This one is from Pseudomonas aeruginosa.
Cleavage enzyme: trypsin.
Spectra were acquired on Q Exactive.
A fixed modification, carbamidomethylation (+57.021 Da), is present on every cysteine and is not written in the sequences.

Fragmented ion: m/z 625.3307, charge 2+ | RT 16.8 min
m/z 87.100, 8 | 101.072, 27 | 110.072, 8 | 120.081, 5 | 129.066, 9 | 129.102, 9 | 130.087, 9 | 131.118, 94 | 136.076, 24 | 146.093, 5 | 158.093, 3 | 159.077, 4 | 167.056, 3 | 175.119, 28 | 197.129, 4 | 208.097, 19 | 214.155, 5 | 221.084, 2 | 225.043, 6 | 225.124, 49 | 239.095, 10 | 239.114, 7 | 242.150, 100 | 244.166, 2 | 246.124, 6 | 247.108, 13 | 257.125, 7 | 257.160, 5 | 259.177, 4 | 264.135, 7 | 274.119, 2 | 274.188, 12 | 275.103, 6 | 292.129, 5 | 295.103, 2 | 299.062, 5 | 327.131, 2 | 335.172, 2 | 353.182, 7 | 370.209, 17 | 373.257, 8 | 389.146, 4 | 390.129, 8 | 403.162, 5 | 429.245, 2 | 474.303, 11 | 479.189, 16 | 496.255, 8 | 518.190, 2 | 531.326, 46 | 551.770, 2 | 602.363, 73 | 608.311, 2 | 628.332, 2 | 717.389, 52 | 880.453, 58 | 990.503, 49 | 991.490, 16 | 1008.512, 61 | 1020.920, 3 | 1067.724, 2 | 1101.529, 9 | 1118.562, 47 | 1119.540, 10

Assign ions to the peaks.
b2+: 242.15
y6+: 602.36
y9+: 1008.51
y8+: 880.45
y7+: 717.39
y9-H2O+: 990.50
b2-NH3+: 225.12
y10-H2O+: 1118.56
y5+: 531.33
y1+: 175.12
imm Q: 101.07
imm Y: 136.08
b3+: 370.21
y9-NH3+: 991.49
y2+: 274.19
y4+: 474.30
y10-NH3+: 1119.54
internal-AG: 129.07
y3+: 373.26
b3-NH3+: 353.18
internal-QY-CO: 264.14
internal-QQ: 257.13
y2-NH3+: 257.16
a2+: 214.16
internal-QY: 292.13
internal-GT: 159.08
y1-NH3+: 158.09

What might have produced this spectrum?
LQQYDAGTVVR
Estimated confidence: firm, 99%
Runners-up: none in contention

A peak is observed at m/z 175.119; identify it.
The signal at m/z 175.119 corresponds to y1+, namely the last residue (R), charge 1+.

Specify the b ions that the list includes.
b2 and b3.

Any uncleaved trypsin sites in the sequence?
No missed cleavages.